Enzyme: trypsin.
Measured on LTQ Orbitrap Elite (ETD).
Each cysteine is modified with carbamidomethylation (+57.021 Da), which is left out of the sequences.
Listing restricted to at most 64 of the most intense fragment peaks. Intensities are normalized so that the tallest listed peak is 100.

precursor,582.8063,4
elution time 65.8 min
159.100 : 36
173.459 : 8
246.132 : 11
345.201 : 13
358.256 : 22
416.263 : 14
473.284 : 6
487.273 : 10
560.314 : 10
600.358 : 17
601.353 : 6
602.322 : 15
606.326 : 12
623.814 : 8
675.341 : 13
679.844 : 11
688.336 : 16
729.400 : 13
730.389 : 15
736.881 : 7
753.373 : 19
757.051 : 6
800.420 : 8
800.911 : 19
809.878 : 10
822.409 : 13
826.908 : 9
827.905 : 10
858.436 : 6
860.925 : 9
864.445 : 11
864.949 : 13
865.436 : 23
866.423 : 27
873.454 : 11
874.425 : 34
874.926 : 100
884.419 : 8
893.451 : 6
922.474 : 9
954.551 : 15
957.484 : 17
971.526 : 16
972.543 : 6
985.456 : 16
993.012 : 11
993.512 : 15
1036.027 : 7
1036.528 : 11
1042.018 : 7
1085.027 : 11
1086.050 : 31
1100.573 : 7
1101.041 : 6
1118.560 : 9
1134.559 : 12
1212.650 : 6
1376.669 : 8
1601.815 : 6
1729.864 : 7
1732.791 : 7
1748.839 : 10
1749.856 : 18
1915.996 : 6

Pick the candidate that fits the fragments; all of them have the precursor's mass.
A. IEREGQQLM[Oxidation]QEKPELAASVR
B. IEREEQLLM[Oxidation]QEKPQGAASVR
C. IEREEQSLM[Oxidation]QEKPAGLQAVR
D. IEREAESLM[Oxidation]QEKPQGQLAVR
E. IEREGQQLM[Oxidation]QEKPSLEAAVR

IEREGQQLM[Oxidation]QEKPELAASVR, candidate A. Tally of matched c and z ions: 25 for A, 9 for B, 5 for C, 5 for D and 19 for E.

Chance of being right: 0.99
Identified fragments: z1 159.100, z3 345.201, c3 416.263, z5 487.273, z6 600.358, c5 602.322, z11²⁺ 606.326, c10²⁺ 623.814, z12²⁺ 679.844, c11²⁺ 688.336, z7 729.400, c6 730.389, z14²⁺ 800.420, c13²⁺ 800.911, c7 858.436, z15²⁺ 864.445, z15²⁺+i 864.949, c14²⁺ 865.436, z9 954.551, c16²⁺ 957.484, c8 971.526, c17²⁺ 993.012, c17²⁺+i 993.512, c18²⁺ 1036.528, c19²⁺ 1086.050, c9 1118.560, z11+H 1212.650, c14 1729.864